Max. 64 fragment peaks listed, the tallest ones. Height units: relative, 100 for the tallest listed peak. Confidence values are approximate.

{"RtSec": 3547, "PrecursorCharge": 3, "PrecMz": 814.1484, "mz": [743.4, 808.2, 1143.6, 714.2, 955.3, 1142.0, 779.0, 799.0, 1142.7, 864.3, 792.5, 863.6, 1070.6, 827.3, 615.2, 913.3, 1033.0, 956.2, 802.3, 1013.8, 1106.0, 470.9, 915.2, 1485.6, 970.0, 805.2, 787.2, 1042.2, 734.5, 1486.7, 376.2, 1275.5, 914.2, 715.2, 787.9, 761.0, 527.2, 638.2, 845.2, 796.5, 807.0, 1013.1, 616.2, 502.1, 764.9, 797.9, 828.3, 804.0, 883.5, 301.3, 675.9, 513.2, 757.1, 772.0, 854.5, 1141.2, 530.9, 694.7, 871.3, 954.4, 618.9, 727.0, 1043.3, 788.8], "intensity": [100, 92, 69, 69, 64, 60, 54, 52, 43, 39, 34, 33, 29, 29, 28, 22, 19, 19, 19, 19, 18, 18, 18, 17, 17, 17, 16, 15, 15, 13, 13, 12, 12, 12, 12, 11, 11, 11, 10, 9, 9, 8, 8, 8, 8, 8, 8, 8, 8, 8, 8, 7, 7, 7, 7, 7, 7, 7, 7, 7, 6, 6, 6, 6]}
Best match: [+229.1629]-ANSLVLQPISQSQAEIRK[+229.1629]
Confidence: high, 99%
Mods: a TMT 6/10/11-plex tag on the N-terminus and a TMT 6/10/11-plex tag on K18; Elemental formula: C101[13C]8H188N28[15N]2O32; Error: +0.8 ppm; Bond coverage: 11 of 17; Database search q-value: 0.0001; Source protein: Putative pre-mRNA-splicing factor ATP-dependent RNA helicase DHX32 (Dhx32, Q8BZS9); Position in protein: 373-390; Observed mass: 2439.423 Da; Order not fixed by the main ion series: S10-Q11, S12-R17
Assigned peaks: y1 376.2 | b3 502.1 | y7(2+) 530.9 | b4 615.2 | b4 13C 616.2 | y9(2+) 638.2 | y16(3+) 675.9 | y10(2+) 694.7 | b5 714.2 | b5 13C 715.2 | b12(2+) or y11-18(2+) 734.5 | y11(2+) 743.4 | parent-18(3+) 808.2 | b6 827.3 | b6 13C 828.3 | y13(2+) 864.3 | y14(2+) 913.3 | b7 or b16(2+) 955.3 | y15(2+) 970.0 | y16(2+) 1013.8 | b17(2+) 1033.0 | y17(2+) 1070.6 | y9 1275.5 | y11 1485.6 | y11 13C 1486.7

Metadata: Sample origin: Mus musculus. Proteins were subjected to digestion with trypsin. MS2 fragmentation method: CID. Fragment masses are of low resolution, good to about 0.5 m/z.